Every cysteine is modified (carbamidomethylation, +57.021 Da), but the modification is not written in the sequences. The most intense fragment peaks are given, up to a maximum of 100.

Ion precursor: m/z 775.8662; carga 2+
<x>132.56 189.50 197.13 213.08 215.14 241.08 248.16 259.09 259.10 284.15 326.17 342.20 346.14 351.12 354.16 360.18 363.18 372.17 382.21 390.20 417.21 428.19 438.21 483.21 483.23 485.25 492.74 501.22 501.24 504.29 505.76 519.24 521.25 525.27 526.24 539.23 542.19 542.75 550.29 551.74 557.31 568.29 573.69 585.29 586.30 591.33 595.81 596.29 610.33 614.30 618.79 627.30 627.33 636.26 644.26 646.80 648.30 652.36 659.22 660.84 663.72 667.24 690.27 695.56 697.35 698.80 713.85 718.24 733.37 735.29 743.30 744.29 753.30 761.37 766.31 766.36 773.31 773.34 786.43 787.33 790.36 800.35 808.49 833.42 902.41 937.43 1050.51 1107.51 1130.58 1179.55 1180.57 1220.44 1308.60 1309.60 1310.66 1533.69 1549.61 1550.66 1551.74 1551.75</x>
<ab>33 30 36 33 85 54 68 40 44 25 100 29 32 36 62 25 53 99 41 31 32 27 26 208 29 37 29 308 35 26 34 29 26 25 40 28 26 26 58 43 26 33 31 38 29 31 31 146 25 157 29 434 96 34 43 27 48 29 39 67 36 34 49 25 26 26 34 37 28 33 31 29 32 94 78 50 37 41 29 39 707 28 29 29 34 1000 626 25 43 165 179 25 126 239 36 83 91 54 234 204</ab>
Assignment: EIEEIFYTYDTK [0.99]
Share of listed intensity explained: 58%; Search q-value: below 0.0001; Precursor neutral mass: 1549.718 Da
Assigned peaks: y7 937.43; y6 790.36; y8 1050.51; y5 627.30; b4 501.22; b4-18 483.21; y9 13C 1180.57; y9 1179.55; b5 614.30; b5-18 596.29; y10 1308.60; b3 372.17; b6 761.37; a2 215.14; y2 248.16; b3-18 354.16; int(EE-18) 241.08; y3 363.18; int(EE) 259.09; int(EIF) 390.20; a5 586.30; int(EEIF) 519.24; a6 733.37; int(IFYT) 525.27

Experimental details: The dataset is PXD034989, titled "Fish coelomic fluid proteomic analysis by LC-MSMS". Proteins were digested with trypsin. The experiment used timsTOF Pro as its mass spectrometer.